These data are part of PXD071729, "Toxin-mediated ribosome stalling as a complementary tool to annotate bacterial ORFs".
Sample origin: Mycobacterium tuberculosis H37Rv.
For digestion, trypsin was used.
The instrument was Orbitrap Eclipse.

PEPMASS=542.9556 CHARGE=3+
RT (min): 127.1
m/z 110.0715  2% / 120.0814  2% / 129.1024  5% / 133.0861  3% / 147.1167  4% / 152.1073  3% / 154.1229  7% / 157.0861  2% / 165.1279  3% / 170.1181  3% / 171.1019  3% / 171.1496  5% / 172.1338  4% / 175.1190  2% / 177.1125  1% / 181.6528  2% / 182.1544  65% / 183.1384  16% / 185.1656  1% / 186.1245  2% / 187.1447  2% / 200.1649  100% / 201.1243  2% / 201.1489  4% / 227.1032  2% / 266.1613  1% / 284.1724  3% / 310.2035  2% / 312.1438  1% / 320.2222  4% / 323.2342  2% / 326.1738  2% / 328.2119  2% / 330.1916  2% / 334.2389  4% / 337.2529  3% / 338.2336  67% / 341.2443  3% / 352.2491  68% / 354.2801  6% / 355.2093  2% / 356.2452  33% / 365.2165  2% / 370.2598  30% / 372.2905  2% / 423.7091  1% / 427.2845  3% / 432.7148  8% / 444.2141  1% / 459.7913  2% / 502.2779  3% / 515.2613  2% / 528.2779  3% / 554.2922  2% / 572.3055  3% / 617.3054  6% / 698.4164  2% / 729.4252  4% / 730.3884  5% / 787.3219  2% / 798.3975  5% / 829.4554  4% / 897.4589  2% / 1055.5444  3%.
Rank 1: GKLDGTPEVIDFAHK
Conf.: 90%
Mods: none; Elemental formula: C73H115N19O23; Mass error: +2.2 ppm; Intensity explained: 10%; Protein match: Isocitrate dehydrogenase [NADP] 1 (icd-1, P9WKL1); Protein positions: 347-361; Protein's organism: Mycobacterium tuberculosis
Peak assignments:
110.07	imm(H)
120.08	imm(F)
129.10	y1-H2O
186.12	b2
266.16	y2-H2O
284.17	y2
326.17	b7-H2O(2+)
355.21	y3
502.28	y4
528.28	y9(2+)
554.29	b6-H2O
572.31	b6
617.31	y5
730.39	y6
798.40	b8
829.46	y7
897.46	b9
1055.54	y9